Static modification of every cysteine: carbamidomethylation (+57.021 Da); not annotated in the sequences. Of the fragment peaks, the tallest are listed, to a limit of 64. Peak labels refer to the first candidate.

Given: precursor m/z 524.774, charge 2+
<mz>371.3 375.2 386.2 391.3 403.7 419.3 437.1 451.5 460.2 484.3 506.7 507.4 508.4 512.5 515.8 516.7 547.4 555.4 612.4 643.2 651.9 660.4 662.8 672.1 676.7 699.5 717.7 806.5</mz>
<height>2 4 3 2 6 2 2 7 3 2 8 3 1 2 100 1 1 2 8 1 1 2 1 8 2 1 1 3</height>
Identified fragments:
- y7^2, 375.2
- y8^2, 403.7
- b4-H2O, 419.3
- y9^2, 460.2
- parent-H2O^2, 515.8
- y6, 612.4
- y8, 806.5
Peptide: EIGHGALGER[Label:13C(6)15N(4)]
Estimated confidence: 99%
Monoisotopic mass: 1047.5337 Da | Bond coverage: 4 of 9 | From protein: Polyribonucleotide nucleotidyltransferase (pnp, A6QGH3) | Residues: 404-413 | Species: Staphylococcus aureus | Precursor neutral mass: 1047.533 Da | Order not shown by the fragments: G5-R10

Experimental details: Organism(s): Staphylococcus aureus subsp. aureus str. Newman. Digestion: trypsin. Fragmented using CID. Low-resolution MS/MS; allow 0.5 m/z on fragment masses.